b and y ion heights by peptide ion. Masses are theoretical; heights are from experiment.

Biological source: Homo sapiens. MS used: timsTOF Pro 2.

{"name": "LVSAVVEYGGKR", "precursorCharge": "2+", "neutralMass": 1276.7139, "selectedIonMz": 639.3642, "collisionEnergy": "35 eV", "msms": [[300.192,44,"b3"],[303.214,14,"y2"],[417.257,100,"y4"],[808.431,14,"y7"],[1065.569,17,"y10"]]}

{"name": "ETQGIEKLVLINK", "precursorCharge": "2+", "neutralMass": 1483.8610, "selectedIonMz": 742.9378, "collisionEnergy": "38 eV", "msms": [[261.156,100,"y2"],[359.156,21,"b3"],[374.240,88,"y3"],[416.178,43,"b4"],[487.324,39,"y4"],[529.262,18,"b5"],[586.392,46,"y5"],[699.476,18,"y6"],[827.571,18,"y7"],[899.483,61,"b8"],[956.614,55,"y8"],[1111.636,20,"b10"],[1126.719,23,"y10"],[1224.720,41,"b11"],[1254.778,20,"y11"]]}

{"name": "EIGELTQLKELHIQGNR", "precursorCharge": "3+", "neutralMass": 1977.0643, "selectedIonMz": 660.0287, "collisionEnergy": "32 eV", "msms": [[243.134,48,"b2"],[294.167,24,"y5++"],[300.155,44,"b3"],[346.183,45,"y3"],[362.696,50,"y6++"],[419.238,27,"y7++"],[429.198,56,"b4"],[474.242,12,"y4"],[483.759,26,"y8++"],[542.282,21,"b5"],[547.807,22,"y9++"],[571.309,44,"b10++"],[587.326,65,"y5"],[604.349,36,"y10++"],[668.378,40,"y11++"],[696.380,11,"b12++"],[718.902,38,"y12++"],[724.385,46,"y6"],[775.444,13,"y13++"],[816.951,10,"b14++"],[837.469,27,"y7"],[839.965,100,"y14++"],[868.476,77,"y15++"],[966.512,43,"y8"],[1094.607,45,"y9"],[1141.610,35,"b10"],[1207.691,21,"y10"]]}

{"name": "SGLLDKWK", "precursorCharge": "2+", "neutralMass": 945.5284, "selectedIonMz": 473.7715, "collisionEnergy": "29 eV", "msms": [[258.145,43,"b3"],[333.192,59,"y2"],[461.287,38,"y3"],[486.256,19,"b5"],[576.314,62,"y4"],[614.351,35,"b6"],[689.398,100,"y5"],[800.430,8,"b7"],[802.482,41,"y6"],[859.504,49,"y7"]]}

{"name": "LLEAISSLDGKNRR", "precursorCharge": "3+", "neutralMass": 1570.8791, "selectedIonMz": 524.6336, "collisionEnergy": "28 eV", "msms": [[315.693,46,"y5++"],[331.220,17,"y2"],[356.218,23,"b3"],[373.207,27,"y6++"],[427.255,37,"b4"],[429.749,31,"y7++"],[473.265,38,"y8++"],[516.781,56,"y9++"],[564.319,42,"b11++"],[573.323,22,"y10++"],[608.841,36,"y11++"],[630.379,46,"y5"],[673.363,100,"y12++"],[729.905,19,"y13++"],[858.490,24,"y7"],[1032.554,17,"y9"]]}

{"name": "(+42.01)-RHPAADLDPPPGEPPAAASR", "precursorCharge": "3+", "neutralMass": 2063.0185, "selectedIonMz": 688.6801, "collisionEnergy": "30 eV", "msms": [[459.725,96,"b8++"],[525.272,67,"y11++"],[573.799,85,"y12++"],[780.886,100,"y16++"],[855.432,12,"y9"],[918.443,27,"b8"],[1049.537,58,"y11"],[1146.590,84,"y12"]]}

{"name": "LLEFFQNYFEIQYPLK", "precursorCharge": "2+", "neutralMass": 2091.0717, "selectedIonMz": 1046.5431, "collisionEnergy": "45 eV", "msms": [[260.197,100,"y2"],[356.218,100,"b3"],[357.250,69,"y3"],[503.286,56,"b4"],[520.313,27,"y4"],[648.372,48,"y5"],[650.355,58,"b5"],[761.456,12,"y6"],[778.413,69,"b6"],[890.498,30,"y7"],[892.456,18,"b7"],[1037.567,64,"y8"],[1055.520,27,"b8"],[1200.630,32,"y9"],[1314.673,35,"y10"],[1442.731,27,"y11"],[1444.715,55,"b11"],[1572.773,14,"b12"],[1589.800,65,"y12"]]}